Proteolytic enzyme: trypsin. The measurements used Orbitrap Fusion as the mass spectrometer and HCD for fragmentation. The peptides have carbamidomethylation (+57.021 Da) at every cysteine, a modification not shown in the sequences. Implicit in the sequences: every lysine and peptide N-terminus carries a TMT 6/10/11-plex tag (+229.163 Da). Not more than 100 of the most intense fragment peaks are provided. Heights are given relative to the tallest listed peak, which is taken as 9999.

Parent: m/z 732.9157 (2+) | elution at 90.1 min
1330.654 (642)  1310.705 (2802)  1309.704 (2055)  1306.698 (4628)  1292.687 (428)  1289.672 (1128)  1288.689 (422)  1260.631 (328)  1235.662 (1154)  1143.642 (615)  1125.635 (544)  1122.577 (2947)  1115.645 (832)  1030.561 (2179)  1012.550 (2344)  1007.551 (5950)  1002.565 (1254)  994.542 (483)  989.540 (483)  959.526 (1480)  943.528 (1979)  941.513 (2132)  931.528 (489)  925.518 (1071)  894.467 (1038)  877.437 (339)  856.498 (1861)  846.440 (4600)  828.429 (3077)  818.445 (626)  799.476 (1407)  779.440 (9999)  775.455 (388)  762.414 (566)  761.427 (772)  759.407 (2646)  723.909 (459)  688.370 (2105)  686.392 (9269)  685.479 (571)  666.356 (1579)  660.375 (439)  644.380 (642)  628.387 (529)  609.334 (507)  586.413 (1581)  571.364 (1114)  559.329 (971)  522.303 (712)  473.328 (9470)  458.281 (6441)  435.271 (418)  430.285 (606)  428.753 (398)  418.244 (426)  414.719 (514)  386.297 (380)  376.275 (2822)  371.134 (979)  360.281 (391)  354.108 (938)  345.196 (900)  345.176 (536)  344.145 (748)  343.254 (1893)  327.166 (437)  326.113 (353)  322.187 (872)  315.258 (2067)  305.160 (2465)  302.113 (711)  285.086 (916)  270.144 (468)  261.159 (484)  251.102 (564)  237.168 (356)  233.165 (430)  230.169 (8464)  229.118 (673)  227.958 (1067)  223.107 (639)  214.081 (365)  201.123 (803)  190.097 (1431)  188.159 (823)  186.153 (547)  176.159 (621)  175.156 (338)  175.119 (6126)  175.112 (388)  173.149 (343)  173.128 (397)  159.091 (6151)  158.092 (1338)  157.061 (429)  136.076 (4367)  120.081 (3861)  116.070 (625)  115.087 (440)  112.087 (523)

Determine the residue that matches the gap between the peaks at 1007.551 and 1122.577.
The gap is 115.026, which matches aspartate (D), residue mass 115.027.

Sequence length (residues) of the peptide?
A total of 11 residues.

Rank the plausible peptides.
LDLDLGSSLFR
Confidence in the match: very strong

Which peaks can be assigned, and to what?
779.440 y7
686.392 b4
230.169 whole tag
458.281 b2
175.119 y1
1007.551 y9
120.081 imm F
1122.577 y10
305.160 y2-NH3
1012.550 b8-H2O
1030.561 b8
315.258 a1
943.528 b7
343.254 b1
856.498 b6
666.356 y6
799.476 b5
158.092 y1-NH3
1002.565 a8
571.364 b3
925.518 b7-H2O
894.467 y8
322.187 y2
1115.645 a9
201.123 SL internal
761.427 y7-H2O
344.145 DLD internal
522.303 y4
229.118 DL internal
1143.642 b9
430.285 a2
762.414 y7-NH3
1125.635 b9-H2O
345.176 LGSS internal
112.087 imm R-NH3
609.334 y5
261.159 LF internal
989.540 y9-H2O
723.909 precursor-H2O²⁺
233.165 LF-CO internal
418.244 y3-NH3
435.271 y3
173.128 SL-CO internal
877.437 y8-NH3